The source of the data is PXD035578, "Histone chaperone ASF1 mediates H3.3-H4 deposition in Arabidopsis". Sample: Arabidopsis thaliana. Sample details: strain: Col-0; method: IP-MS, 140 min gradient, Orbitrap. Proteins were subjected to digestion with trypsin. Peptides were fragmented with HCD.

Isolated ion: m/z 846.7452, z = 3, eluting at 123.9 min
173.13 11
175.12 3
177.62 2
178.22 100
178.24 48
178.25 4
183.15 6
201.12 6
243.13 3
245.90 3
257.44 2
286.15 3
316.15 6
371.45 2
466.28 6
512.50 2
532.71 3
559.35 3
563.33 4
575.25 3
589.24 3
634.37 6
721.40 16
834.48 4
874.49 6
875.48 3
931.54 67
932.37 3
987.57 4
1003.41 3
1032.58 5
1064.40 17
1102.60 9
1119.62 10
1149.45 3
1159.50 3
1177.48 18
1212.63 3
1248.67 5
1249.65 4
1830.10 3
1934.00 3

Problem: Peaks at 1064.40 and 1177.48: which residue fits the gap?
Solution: The observed gap, 113.08, agrees with the residue mass of leucine or isoleucine (L/I), 113.08.

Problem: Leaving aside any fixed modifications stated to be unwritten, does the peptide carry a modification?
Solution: No, there is none to report.

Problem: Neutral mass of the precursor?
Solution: 2537.214 Da, where the mass equals 3 times (m/z − 1.00728).

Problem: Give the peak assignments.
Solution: y1 (175.12) | y4 (563.33) | y5 (634.37) | y6 (721.40) | y7 (834.48) | y8 (931.54) | y8²⁺ (466.28) | y9 (1032.58) | y10 (1119.62) | y11 (1248.67) | b10 (1064.40) | b10²⁺ (532.71) | b11 (1177.48) | b11²⁺ (589.24) | y2-NH3 (286.15) | y10-NH3 (1102.60) | int(LS-CO) (173.13) | int(LS) (201.12) | int(LE) (243.13)

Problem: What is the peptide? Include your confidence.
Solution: SSASEDKEDDLLESTPLSAFIQR (prob. 99%)

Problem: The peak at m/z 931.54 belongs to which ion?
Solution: That peak, m/z 931.54, is y8: the last 8 residues (PLSAFIQR), charge 1+.

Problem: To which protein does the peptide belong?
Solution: Sister chromatid cohesion protein PDS5 homolog E (PDS5E, Q9S9P0), residues 627 to 649 (other genes whose proteins hold it: 3).